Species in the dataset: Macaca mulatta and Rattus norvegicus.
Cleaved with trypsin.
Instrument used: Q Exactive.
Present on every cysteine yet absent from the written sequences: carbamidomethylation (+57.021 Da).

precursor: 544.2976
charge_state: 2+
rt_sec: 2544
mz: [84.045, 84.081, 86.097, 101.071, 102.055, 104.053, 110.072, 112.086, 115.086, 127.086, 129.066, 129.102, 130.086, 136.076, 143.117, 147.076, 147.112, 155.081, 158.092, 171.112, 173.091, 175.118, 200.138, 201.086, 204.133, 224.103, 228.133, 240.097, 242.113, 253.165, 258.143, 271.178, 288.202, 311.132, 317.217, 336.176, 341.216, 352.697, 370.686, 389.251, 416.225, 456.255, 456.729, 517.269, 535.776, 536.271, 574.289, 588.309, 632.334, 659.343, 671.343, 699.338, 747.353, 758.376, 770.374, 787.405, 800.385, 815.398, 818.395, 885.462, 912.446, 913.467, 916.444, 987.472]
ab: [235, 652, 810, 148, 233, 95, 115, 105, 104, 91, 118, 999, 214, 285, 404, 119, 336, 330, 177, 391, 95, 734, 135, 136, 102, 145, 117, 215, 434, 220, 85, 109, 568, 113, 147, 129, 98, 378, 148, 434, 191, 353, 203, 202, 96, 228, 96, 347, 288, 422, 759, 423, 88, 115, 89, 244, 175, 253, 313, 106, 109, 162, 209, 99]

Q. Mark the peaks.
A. 86.10 -> imm L/I | 671.34 -> a6 | 175.12 -> y1 | 288.20 -> y2 | 389.25 -> y3 | 699.34 -> b6 | 456.26 -> b4 | 818.40 -> y7 | 632.33 -> y5 | 84.05 -> imm Q-NH3 | 253.17 -> b2-NH3 | 158.09 -> y1-NH3 | 800.39 -> b7 | 913.47 -> b8 | 101.07 -> imm Q | 271.18 -> y2-NH3 | 112.09 -> imm R-NH3 | 535.78 -> p-NH3++ | 747.35 -> y6

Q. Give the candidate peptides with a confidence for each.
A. IRADQDTIR
Estimated confidence: 0.99
Probably co-isolated: VAEQAANDLR (2+), giving 171.11 -> b2 | 517.27 -> y4 | 588.31 -> y5 | 659.34 -> y6 | 787.41 -> y7 | 916.44 -> y8